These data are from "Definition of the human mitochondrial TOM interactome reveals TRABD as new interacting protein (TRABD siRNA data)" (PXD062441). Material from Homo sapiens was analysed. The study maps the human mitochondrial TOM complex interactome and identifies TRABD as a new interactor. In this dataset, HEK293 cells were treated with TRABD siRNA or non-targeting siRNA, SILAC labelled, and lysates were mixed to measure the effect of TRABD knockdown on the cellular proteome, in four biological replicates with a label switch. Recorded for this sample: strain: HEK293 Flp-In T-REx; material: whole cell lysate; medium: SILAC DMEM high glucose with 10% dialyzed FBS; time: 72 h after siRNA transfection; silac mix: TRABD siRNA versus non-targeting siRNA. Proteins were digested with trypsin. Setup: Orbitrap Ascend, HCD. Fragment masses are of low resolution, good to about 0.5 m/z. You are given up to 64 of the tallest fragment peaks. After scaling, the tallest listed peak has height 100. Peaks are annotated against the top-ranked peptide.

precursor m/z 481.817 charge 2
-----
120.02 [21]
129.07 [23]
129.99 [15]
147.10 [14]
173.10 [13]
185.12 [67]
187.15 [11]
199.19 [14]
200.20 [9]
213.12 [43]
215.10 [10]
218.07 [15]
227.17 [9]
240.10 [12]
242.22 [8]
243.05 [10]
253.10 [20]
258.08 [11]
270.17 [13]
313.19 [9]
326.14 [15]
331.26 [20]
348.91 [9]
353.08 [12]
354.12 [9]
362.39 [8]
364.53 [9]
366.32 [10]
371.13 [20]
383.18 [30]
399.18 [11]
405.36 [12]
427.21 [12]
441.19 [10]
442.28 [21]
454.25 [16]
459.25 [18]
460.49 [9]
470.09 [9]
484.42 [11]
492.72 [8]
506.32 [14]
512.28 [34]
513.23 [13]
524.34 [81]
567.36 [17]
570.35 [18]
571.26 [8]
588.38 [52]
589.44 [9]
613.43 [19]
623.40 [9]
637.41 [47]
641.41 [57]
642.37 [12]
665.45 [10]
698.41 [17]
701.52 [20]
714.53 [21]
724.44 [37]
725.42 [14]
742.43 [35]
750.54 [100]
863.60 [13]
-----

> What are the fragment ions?
- 185.12: y1
- 213.12: b2
- 326.14: b3
- 427.21: y3
- 506.32: y4-H2O
- 524.34: y4
- 637.41: y5
- 750.54: y6
- 863.60: y7

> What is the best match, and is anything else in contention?
VLLLPLER[Label:13C(6)15N(4)], 99%